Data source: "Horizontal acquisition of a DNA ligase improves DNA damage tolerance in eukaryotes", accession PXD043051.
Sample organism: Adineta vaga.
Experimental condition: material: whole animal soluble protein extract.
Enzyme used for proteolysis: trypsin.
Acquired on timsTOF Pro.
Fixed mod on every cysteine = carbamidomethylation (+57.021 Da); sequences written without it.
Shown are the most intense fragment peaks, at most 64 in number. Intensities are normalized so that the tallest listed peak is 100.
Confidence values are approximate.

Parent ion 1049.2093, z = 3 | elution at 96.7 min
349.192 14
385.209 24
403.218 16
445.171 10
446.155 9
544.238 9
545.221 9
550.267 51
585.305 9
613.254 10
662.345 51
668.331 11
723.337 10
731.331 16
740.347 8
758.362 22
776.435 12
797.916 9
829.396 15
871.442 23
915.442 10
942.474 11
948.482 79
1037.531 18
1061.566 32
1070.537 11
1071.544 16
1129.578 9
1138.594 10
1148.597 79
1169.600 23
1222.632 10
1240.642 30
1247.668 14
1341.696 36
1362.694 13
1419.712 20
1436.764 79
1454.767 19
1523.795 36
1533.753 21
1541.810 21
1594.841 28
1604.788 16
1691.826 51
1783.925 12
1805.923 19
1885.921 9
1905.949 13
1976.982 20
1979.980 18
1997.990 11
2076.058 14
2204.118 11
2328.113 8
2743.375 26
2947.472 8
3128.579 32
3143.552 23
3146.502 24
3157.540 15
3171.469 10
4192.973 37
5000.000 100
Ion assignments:
349.192: y3
385.209: b4-H2O
403.218: b4
550.267: y5
740.347: b7-H2O
758.362: b7
776.435: y7
871.442: b8
942.474: b9
948.482: y9
1061.566: y10
1070.537: b10
1129.578: y23-NH3++
1148.597: y11
1169.600: b11
1222.632: b12-H2O
1240.642: b12
1247.668: y12
1341.696: b13
1362.694: y13
1419.712: y14
1436.764: b14-H2O
1454.767: b14
1523.795: b15-H2O
1533.753: y15
1541.810: b15
1594.841: b16-H2O
1604.788: y16
1691.826: y17
1783.925: b18
1905.949: y19
1976.982: y20
1979.980: b20-H2O
1997.990: b20
2076.058: y21
2204.118: y22
2743.375: y27
Candidate: TVTTPEEIAQVATISANGDVSIGDIISNAMK
Confidence: 99%
Alternatives: n/a
PTMs: none
Molecular formula: C133H225N35O50S
Theoretical neutral mass: 3144.5860 Da
Precursor mass error: +6.4 ppm
Cleavages seen: 20 of 30
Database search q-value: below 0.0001
Neutral mass: 3144.606 Da
Order taken from the database: T1-T4, P5-E7, G23-D24, S27-N28, A29-K31